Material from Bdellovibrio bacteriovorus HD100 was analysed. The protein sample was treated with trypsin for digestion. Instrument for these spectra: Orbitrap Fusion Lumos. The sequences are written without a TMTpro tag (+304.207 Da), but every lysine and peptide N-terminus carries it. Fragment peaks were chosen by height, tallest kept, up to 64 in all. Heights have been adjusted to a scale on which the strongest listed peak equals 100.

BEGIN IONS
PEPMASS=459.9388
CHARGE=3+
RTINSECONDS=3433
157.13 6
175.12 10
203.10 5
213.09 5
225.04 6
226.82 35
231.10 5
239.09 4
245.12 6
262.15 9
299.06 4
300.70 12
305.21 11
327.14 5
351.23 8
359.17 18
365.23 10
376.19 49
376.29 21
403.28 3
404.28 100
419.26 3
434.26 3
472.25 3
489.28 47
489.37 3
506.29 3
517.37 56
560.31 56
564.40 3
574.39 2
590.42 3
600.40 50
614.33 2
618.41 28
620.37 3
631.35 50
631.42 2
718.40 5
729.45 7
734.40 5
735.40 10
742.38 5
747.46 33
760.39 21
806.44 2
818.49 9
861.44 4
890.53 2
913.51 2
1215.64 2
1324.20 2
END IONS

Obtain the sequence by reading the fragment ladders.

In neutral form, the 3+ precursor at m/z 459.9388 has a mass of 1376.795 Da.

y ions, from the C-terminus, starting at water plus a proton (19.018):
y1 175.12: +156.10 = R
y2 262.15: +87.03 = S
y3 376.19: +114.04 = N
y4 489.28: +113.09 = L/I
y5 560.31: +71.03 = A
y6 631.35: +71.04 = A
y7 760.39: +129.04 = E
y8 861.44: +101.05 = T
Last y -> MH+ (whole peptide): 516.36 = tentatively L/I + V, after taking off the terminal +304.21, order unknown

Stepping through the b ions from the N-terminus, beginning from a proton (1.007):
b1 404.28: +403.27 = V with the terminal +304.21
b2 517.37: +113.09 = L/I
b3 618.41: +101.04 = T
b4 747.46: +129.05 = E
b5 818.49: +71.03 = A

The peptide in the match is VLTEAAINSR, at 1376.795 Da by calculation. The masses do not tell L from I, so that choice is not read from the ladders.

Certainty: firm
Fragment matches: y1 (175.12), y2 (262.15), y3 (376.19), y4 (489.28), y5 (560.31), y6 (631.35), y7 (760.39), y8 (861.44), b1 (404.28), b2 (517.37), b3 (618.41), b4 (747.46), b5 (818.49), y2-NH3 (245.12), y3-NH3 (359.17), y4-NH3 (472.25), y6-NH3 (614.33), y7-H2O (742.38), b3-H2O (600.40), b4-H2O (729.45), a1 (376.29), a2 (489.37), a3 (590.42), TE-CO internal (203.10), TE-H2O internal (213.09), TE internal (231.10), intact tag (305.21)